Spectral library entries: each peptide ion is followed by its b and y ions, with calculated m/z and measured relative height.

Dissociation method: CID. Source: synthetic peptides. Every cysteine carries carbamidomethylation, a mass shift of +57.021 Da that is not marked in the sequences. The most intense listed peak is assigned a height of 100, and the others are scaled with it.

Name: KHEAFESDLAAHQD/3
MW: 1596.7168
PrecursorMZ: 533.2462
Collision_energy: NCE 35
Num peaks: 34
233.624 1 b4(2+)
262.103 9 y2
266.161 5 b2
271.122 4 y5(2+)
307.158 3 b5(2+)
327.664 11 y6(2+)
371.680 20 b6(2+)
385.177 3 y7(2+)
395.204 3 b3
399.162 22 y3
415.196 16 b7(2+)
428.693 13 y8(2+)
466.241 7 b4
470.199 72 y4
472.709 100 b8(2+)
493.215 4 y9(2+)
541.237 95 y5
564.770 57 b10(2+)
566.749 3 y10(2+)
600.288 12 b11(2+)
602.267 2 y11(2+)
613.309 11 b5
654.321 35 y6
666.789 2 y12(2+)
668.818 22 b12(2+)
732.847 8 b13(2+)
735.318 6 y13(2+)
742.352 21 b6
769.348 14 y7
829.384 7 b7
856.380 15 y8
944.411 17 b8
985.422 2 y9
1057.495 2 b9

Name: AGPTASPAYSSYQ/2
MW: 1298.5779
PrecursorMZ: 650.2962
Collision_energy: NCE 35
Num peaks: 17
226.119 1 b3
310.140 7 y2
327.166 6 b4
397.172 10 y3
398.203 31 b5
484.204 60 y4
485.235 68 b6
582.288 5 b7
718.304 1 y6
815.357 100 y7
816.389 96 b9
902.389 75 y8
903.421 35 b10
973.426 15 y9
990.453 5 b11
1153.516 34 b12
1171.527 1 y11

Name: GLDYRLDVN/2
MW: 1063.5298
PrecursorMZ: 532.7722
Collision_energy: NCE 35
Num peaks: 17
171.113 6 b2
232.129 10 y2
286.140 8 b3
347.156 4 y3
417.211 4 b7(2+)
447.719 13 y7(2+)
449.203 3 b4
460.240 10 y4
466.745 33 b8(2+)
504.261 13 y8(2+)
605.304 12 b5
616.341 11 y5
718.388 15 b6
779.405 15 y6
833.415 33 b7
894.432 40 y7
932.484 100 b8

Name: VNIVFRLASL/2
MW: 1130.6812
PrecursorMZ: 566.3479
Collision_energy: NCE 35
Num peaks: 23
214.119 28 b2
219.134 38 y2
290.171 6 y3
327.203 40 b3
353.716 1 y6(2+)
365.224 1 b6(2+)
403.255 7 y4
421.766 4 b7(2+)
426.271 26 b4
457.285 15 b8(2+)
459.792 10 y8(2+)
500.801 25 b9(2+)
516.814 12 y9(2+)
559.356 12 y5
573.340 1 b5
706.425 71 y6
729.441 15 b6
805.493 82 y7
842.525 15 b7
913.562 100 b8
918.577 40 y8
1000.594 7 b9
1032.620 3 y9

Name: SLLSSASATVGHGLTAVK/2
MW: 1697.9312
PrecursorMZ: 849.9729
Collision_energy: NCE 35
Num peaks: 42
246.181 2 y2
314.207 4 b3
317.218 4 y3
401.239 3 b4
418.266 11 y4
488.271 3 b5
491.788 3 y10(2+)
531.350 5 y5
559.309 3 b6
570.822 7 y12(2+)
584.801 2 b13(2+)
588.372 29 y6
606.341 6 y13(2+)
641.344 2 b14(2+)
646.341 5 b7
649.857 13 y14(2+)
691.867 2 b15(2+)
693.373 33 y15(2+)
717.378 5 b8
725.430 29 y7
727.386 7 b16(2+)
749.915 43 y16(2+)
776.920 4 b17(2+)
782.452 100 y8
806.457 5 y17(2+)
818.425 11 b9
881.520 44 y9
917.494 4 b10
974.515 4 b11
982.568 61 y10
1053.605 40 y11
1111.574 22 b12
1140.637 68 y12
1168.596 6 b13
1211.674 23 y13
1281.680 17 b14
1298.706 15 y14
1382.727 7 b15
1385.738 18 y15
1453.765 11 b16
1498.822 1 y16
1552.833 19 b17

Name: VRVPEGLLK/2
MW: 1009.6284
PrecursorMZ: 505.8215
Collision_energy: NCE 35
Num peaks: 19
147.113 10 y1
226.653 1 b4(2+)
256.177 10 b2
260.197 23 y2
319.685 2 b6(2+)
355.245 8 b3
373.281 3 y3
376.227 22 b7(2+)
430.302 45 y4
432.769 7 b8(2+)
452.298 2 b4
456.287 6 y8(2+)
559.345 1 y5
581.341 48 b5
638.362 18 b6
656.398 22 y6
751.446 99 b7
755.466 21 y7
864.530 100 b8

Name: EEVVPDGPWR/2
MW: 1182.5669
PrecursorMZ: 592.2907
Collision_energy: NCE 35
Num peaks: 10
259.092 3 b2
358.161 8 b3
364.180 3 y6(2+)
413.714 2 y7(2+)
457.229 15 b4
458.251 3 y3
515.273 3 y4
727.352 100 y6
826.421 7 y7
925.489 4 y8